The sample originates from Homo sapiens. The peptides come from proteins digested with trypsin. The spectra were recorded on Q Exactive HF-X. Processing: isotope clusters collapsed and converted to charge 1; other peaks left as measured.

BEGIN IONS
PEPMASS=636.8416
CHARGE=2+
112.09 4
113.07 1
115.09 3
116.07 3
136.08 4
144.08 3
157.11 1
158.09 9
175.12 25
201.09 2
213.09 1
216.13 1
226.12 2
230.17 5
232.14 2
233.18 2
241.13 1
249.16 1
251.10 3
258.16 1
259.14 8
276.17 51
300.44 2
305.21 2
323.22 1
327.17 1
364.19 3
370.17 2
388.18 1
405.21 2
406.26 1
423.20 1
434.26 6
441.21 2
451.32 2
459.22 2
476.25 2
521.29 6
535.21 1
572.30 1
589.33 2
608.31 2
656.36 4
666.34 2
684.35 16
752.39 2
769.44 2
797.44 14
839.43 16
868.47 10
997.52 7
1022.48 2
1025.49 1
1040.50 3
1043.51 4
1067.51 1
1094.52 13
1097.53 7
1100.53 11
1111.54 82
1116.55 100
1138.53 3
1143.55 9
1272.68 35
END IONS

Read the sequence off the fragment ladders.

For the precursor at m/z 636.8416 in charge state 2+, the neutral mass is 1271.669 Da.

y series (read from the C-terminus; start 19.018, water plus a proton):
y1 175.12: +156.10 = R
y2 276.17: +101.05 = T
y3 405.21: +129.04 = E
y4 476.25: +71.04 = A
y5 589.33: +113.08 = L/I
y6 752.39: +163.06 = Y
y7 839.43: +87.04 = S
Spacing between the final y ion and MH+: 433.25 = E with the terminal +304.21

Stepping through the b ions from the N-terminus, beginning from a proton (1.007):
b1 434.26: +433.25 = E with the terminal +304.21
b2 521.29: +87.03 = S
b3 684.35: +163.06 = Y
b4 797.44: +113.09 = L/I
b5 868.47: +71.03 = A
b6 997.52: +129.05 = E
MH+ - H2O - last b ion: 257.15 = perhaps R + T (order unknown)

Assigned peptide (+304.21)-ESYLAETR, theoretical mass 1271.668 Da. Telling L from I takes more than these masses.

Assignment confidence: confident
Explained peaks:
imm(R-NH3)	112.09
imm(Y)	136.08
y1-H2O	157.11
y1-NH3	158.09
y1	175.12
y2-H2O	258.16
y2-NH3	259.14
y2	276.17
tag ion	305.21
SYL internal	364.19
y3-NH3	388.18
y3	405.21
a1	406.26
b1	434.26
y4-NH3	459.22
y4	476.25
b2	521.29
y5-NH3	572.30
y5	589.33
a3	656.36
b3-H2O	666.34
b3	684.35
y6	752.39
a4	769.44
b4	797.44
y7	839.43
b5	868.47
b6	997.52
prec	1272.68